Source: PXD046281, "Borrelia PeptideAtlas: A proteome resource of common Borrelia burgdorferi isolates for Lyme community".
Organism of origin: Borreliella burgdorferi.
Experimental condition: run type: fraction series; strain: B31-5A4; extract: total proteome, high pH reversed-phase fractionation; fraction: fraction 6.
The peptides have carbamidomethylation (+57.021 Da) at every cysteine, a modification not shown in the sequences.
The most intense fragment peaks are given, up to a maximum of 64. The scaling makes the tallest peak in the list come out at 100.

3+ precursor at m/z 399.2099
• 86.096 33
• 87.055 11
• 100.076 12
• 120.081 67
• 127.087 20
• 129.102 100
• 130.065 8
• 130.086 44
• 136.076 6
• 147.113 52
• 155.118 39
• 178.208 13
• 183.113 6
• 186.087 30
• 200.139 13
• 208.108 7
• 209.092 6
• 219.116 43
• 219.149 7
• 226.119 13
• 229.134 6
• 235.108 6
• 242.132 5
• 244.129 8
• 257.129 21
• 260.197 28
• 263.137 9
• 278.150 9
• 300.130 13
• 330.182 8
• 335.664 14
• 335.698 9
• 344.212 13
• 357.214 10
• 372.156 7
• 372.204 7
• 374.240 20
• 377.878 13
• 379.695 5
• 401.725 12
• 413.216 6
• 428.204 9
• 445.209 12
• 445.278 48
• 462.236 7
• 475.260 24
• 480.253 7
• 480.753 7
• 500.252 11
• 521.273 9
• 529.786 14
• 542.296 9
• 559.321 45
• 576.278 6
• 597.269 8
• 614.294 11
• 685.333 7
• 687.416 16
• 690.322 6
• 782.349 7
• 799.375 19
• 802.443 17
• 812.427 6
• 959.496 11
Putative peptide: M(ox)VFDKNANIK
Confidence in the match: 99%
Modified residues: oxidation on M1
Chemical formula: C52H86N14O16S
Calculated mass: 1194.6067 Da
Precursor mass error: +1.0 ppm
Intensity explained: 65%
Bonds covered: 8 of 9
Precursor neutral mass: 1194.608 Da
Order not shown by the fragments: M1-V2
Fragment ions: 129.102 -> y1-H2O | 120.081 -> imm F | 147.113 -> y1 | 445.278 -> y4 | 559.321 -> y5 | 130.086 -> y1-NH3 | 219.116 -> a2 | 86.096 -> imm L/I | 186.087 -> int(NA) | 260.197 -> y2 | 475.260 -> y8(2+) | 374.240 -> y3 | 802.443 -> y7 | 687.416 -> y6 | 377.878 -> p-CH4SO(3+) | 300.130 -> int(NAN) | 344.212 -> y6(2+) | 401.725 -> y7(2+) | 445.209 -> b4-CH4SO | 87.055 -> imm N | 357.214 -> y3-NH3 | 335.698 -> y6-NH3(2+) | 542.296 -> y5-NH3 | 244.129 -> int(DK) | 330.182 -> b3-CH4SO | 183.113 -> b2-CH4SO | 413.216 -> int(NANI)